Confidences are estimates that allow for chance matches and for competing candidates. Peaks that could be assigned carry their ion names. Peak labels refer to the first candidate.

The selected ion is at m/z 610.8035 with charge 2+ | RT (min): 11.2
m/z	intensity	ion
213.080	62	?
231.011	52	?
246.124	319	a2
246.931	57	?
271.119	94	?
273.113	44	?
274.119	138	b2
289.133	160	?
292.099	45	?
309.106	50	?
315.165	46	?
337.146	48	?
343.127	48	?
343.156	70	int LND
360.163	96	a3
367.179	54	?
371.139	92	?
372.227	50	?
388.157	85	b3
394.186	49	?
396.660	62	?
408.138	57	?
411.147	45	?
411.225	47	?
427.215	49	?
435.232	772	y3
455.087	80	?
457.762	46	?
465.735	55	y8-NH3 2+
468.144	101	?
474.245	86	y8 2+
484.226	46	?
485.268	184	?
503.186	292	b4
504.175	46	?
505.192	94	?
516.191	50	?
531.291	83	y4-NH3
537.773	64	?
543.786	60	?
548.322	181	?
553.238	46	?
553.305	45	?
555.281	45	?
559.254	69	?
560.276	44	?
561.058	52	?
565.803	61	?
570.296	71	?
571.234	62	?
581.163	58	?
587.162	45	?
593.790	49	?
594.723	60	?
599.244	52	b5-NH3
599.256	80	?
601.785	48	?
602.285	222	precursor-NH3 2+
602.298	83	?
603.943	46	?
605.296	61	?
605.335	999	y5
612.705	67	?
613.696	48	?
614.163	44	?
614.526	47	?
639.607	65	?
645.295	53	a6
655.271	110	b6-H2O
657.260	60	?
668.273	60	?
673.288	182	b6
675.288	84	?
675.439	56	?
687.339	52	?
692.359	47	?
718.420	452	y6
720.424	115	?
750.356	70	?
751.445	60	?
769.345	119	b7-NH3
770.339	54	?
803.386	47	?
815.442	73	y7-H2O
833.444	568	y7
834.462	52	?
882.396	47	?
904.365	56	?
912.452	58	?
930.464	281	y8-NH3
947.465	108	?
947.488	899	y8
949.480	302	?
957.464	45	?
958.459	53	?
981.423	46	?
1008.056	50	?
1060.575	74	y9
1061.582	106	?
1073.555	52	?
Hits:
1) C(cam)LNDIGIC(cam)KK - 99%
Mods: carbamidomethylation on C1 and carbamidomethylation on C8
Monoisotopic mass: 1219.6053 Da
Share of listed intensity explained: 54%
Bonds covered: 7 of 9
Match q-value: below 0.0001
Neutral mass: 1219.592 Da
Order taken from the database: C8-K10

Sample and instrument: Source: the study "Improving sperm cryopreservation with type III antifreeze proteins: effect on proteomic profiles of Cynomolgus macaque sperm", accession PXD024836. Conditions of this sample: organism: Macaca fascicularis; material: sperm. The protein sample was treated with trypsin for digestion. Acquisition instrument: timsTOF Pro.